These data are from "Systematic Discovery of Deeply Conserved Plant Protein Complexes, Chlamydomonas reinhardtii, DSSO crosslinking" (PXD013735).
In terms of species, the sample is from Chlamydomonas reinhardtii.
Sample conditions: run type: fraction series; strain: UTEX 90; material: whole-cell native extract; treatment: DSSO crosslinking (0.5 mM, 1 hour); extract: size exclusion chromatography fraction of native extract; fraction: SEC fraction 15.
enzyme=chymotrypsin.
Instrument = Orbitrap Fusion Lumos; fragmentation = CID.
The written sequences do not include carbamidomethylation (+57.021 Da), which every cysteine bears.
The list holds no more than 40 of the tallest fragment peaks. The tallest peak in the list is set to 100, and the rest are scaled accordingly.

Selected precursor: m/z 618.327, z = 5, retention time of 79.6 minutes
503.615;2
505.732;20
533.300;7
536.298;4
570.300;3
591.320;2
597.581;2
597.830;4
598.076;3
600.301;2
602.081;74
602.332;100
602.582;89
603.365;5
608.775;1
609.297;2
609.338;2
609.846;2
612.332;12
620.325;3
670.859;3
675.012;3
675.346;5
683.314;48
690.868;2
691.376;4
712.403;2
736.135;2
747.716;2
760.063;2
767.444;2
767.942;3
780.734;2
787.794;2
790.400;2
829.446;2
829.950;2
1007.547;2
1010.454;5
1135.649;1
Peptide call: RYFTDPAERESVKKSIDAFVKSVTGEK (0.90)
Modified residues: none; Elemental formula: C137H219N37O44; Share of listed intensity explained: 18%; Backbone bonds with an ion: 8 of 26; Protein match: Cyanobacterial aminoacyl-tRNA synthetase CAAD domain-containing protein (CHLRE_10g433950v5, A8IAW5); Protein's organism: Chlamydomonas reinhardtii; Measured neutral mass: 3086.599 Da; Order not shown by the fragments: R1-D5, P6-K13, S15-D17, A18-F19, V23-K27
Matched peaks: 683.314 is b5; 533.300 is y5; 675.346 is b17^3+i; 691.376 is y13^2+i; 620.325 is y6; 675.012 is b17^3; 790.400 is b13^2; 690.868 is y13^2; 780.734 is b20^3; 503.615 is y14^3; 747.716 is b19^3